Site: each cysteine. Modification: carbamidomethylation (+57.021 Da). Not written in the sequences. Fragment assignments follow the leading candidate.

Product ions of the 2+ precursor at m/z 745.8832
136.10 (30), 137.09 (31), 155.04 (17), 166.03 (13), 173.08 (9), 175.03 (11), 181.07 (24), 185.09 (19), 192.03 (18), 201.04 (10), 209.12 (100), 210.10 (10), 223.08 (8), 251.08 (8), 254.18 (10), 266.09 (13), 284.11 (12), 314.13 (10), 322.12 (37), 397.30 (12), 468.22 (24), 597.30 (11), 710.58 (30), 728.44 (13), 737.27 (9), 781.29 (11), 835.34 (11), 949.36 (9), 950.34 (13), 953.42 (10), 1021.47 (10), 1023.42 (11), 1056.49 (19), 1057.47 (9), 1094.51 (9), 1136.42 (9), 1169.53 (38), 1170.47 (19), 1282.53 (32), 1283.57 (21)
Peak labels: 155.04: y1; 284.11: y2; 397.30: y3; 468.22: y4; 597.30: y5; 953.42: y8; 1169.53: y10; 1282.53: y11; 209.12: b2; 322.12: b3; 781.29: b7; 1023.42: b9; 1094.51: b10; 137.09: y1-H2O; 266.09: y2-H2O; 192.03: b2-NH3; 181.07: a2; 1170.47: y10 isotope; 1283.57: y11 isotope
Top candidate: AHLSENELEALEK(+8) - 0.99
Source protein: RNA-binding protein 10 (RBM10, P98175)
Precursor neutral mass: 1489.752 Da
Order not fixed by the main ion series: A1-H2, S4-E5, N6-E7

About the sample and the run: The sample was obtained from Homo sapiens. The instrument was Orbitrap Fusion. Fragments were measured at unit resolution, so match them within 0.5 m/z.